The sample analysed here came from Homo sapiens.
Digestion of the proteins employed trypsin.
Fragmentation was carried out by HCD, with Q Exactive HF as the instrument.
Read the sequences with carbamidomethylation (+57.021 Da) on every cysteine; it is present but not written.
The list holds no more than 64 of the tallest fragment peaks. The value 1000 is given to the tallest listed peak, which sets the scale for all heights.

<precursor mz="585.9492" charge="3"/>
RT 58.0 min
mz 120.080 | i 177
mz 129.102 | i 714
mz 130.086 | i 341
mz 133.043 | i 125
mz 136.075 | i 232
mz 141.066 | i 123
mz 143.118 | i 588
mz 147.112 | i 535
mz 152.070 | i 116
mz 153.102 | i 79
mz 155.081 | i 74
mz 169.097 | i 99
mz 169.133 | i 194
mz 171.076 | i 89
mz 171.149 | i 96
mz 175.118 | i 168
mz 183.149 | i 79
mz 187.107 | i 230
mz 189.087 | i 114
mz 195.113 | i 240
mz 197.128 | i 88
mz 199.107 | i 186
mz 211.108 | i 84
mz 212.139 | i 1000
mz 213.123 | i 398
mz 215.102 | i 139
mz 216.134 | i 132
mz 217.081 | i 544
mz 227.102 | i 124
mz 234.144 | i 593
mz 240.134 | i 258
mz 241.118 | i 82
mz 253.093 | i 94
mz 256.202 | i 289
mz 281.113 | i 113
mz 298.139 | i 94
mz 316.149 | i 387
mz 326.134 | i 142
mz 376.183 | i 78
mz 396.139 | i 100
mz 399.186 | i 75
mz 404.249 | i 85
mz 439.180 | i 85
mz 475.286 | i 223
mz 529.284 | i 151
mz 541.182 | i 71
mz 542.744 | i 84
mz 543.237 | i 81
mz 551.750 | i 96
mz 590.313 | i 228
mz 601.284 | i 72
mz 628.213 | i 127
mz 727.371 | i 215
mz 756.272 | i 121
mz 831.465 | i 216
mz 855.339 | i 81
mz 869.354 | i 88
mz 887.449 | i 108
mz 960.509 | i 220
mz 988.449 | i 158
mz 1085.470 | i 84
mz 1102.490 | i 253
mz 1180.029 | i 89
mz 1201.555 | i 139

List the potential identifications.
(+26.02)-NVTDVVNTCHDAGISK
Reliability: strong

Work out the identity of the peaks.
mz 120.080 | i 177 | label ?
mz 129.102 | i 714 | label y1-18
mz 130.086 | i 341 | label y1-17
mz 133.043 | i 125 | label immonium C(cam)
mz 136.075 | i 232 | label ?
mz 141.066 | i 123 | label b1
mz 143.118 | i 588 | label ?
mz 147.112 | i 535 | label y1
mz 152.070 | i 116 | label ?
mz 153.102 | i 79 | label ?
mz 155.081 | i 74 | label ?
mz 169.097 | i 99 | label ?
mz 169.133 | i 194 | label ?
mz 171.076 | i 89 | label ?
mz 171.149 | i 96 | label ?
mz 175.118 | i 168 | label ?
mz 183.149 | i 79 | label ?
mz 187.107 | i 230 | label ?
mz 189.087 | i 114 | label ?
mz 195.113 | i 240 | label ?
mz 197.128 | i 88 | label ?
mz 199.107 | i 186 | label ?
mz 211.108 | i 84 | label ?
mz 212.139 | i 1000 | label a2
mz 213.123 | i 398 | label ?
mz 215.102 | i 139 | label ?
mz 216.134 | i 132 | label y2-18
mz 217.081 | i 544 | label ?
mz 227.102 | i 124 | label ?
mz 234.144 | i 593 | label y2
mz 240.134 | i 258 | label b2
mz 241.118 | i 82 | label ?
mz 253.093 | i 94 | label ?
mz 256.202 | i 289 | label ?
mz 281.113 | i 113 | label ?
mz 298.139 | i 94 | label int. VTD-18
mz 316.149 | i 387 | label int. VTD
mz 326.134 | i 142 | label ?
mz 376.183 | i 78 | label ?
mz 396.139 | i 100 | label ?
mz 399.186 | i 75 | label ?
mz 404.249 | i 85 | label y4
mz 439.180 | i 85 | label b4-17
mz 475.286 | i 223 | label y5
mz 529.284 | i 151 | label ?
mz 541.182 | i 71 | label ?
mz 542.744 | i 84 | label y10-18^2+
mz 543.237 | i 81 | label y10-17^2+
mz 551.750 | i 96 | label y10^2+
mz 590.313 | i 228 | label y6
mz 601.284 | i 72 | label y11^2+
mz 628.213 | i 127 | label ?
mz 727.371 | i 215 | label y7
mz 756.272 | i 121 | label ?
mz 831.465 | i 216 | label ?
mz 855.339 | i 81 | label ?
mz 869.354 | i 88 | label ?
mz 887.449 | i 108 | label ?
mz 960.509 | i 220 | label ?
mz 988.449 | i 158 | label y9
mz 1085.470 | i 84 | label y10-17
mz 1102.490 | i 253 | label y10
mz 1180.029 | i 89 | label ?
mz 1201.555 | i 139 | label y11

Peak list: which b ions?
b1 and b2.

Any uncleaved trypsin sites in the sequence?
Missed cleavages: none.